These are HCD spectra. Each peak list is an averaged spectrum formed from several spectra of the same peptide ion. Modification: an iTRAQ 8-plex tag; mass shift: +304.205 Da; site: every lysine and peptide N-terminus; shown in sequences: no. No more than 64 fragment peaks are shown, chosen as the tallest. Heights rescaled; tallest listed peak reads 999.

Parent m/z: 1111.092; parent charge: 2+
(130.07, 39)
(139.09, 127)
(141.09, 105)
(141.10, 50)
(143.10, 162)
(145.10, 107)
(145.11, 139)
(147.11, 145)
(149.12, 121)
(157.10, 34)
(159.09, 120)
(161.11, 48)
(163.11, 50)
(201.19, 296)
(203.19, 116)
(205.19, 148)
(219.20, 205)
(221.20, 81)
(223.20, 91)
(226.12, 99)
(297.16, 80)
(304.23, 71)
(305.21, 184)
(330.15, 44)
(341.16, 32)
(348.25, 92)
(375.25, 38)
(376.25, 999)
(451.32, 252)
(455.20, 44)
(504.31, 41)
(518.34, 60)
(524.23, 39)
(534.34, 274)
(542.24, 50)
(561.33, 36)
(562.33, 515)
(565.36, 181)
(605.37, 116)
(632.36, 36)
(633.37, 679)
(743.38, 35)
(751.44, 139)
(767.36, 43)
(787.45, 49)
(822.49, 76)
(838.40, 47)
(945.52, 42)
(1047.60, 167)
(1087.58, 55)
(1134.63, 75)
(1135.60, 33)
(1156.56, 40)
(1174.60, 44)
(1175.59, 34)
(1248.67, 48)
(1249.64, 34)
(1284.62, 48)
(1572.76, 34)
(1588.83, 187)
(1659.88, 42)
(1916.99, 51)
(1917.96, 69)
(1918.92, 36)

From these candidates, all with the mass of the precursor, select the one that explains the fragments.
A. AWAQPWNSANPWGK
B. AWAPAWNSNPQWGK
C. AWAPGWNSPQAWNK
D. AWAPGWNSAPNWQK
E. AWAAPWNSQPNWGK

C, namely AWAPGWNSPQAWNK.

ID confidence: confident
Assignments:
imm(W): 159.09
internal PQ: 226.12
internal PQA: 297.16
tag ion: 305.21
internal PGW: 341.16
a1: 348.25
b1: 376.25
y1: 451.32
internal PGWN: 455.20
a2: 534.34
internal PGWNS: 542.24
b2: 562.33
y2: 565.36
a3: 605.37
b3: 633.37
y3: 751.44
b5: 787.45
y4: 822.49
y6: 1047.60
b7: 1087.58
y7: 1134.63
b8: 1174.60
b8 M+1: 1175.59
y8: 1248.67
y11: 1588.83
y12: 1659.88